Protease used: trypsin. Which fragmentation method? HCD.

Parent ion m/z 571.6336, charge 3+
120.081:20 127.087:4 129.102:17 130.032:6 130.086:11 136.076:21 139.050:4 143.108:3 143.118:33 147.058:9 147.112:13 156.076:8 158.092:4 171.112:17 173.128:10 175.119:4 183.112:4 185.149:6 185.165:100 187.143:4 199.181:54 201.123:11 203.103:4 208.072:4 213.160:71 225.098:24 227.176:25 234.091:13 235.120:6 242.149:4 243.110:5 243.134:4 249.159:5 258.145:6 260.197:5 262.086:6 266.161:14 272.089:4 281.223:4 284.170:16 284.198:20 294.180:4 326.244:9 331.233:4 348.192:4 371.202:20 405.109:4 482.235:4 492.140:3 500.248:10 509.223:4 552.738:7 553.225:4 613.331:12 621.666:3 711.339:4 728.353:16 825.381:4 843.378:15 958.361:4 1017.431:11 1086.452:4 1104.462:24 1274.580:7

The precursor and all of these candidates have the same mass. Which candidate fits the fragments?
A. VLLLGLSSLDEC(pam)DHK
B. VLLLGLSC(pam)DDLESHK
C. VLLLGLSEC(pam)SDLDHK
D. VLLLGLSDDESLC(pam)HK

Candidate B, VLLLGLSC(pam)DDLESHK.

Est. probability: 90%
What each peak is: y1 at 147.112, y2 at 284.170, y3 at 371.202, y4 at 500.248, y5 at 613.331, y6 at 728.353, y7 at 843.378, y8 at 1017.431, y8^2 at 509.223, y9 at 1104.462, y9^2 at 552.738, y11 at 1274.580, b2 at 213.160, b3 at 326.244, y1-H2O at 129.102, y1-NH3 at 130.086, y2-H2O at 266.161, y4-H2O at 482.235, y6-NH3 at 711.339, y7-H2O at 825.381, y9-H2O at 1086.452, a2 at 185.165, internal LG-CO at 143.118, internal LG at 171.112, internal LS-CO at 173.128, internal LS-H2O at 183.112, internal LL-CO at 199.181, internal LS at 201.123, internal SH at 225.098, internal LL at 227.176, internal SC(pam)-CO at 234.091, internal LE at 243.134, internal GLS at 258.145, internal SC(pam) at 262.086, internal LLG at 284.198, internal C(pam)DD at 405.109, internal SC(pam)DD at 492.140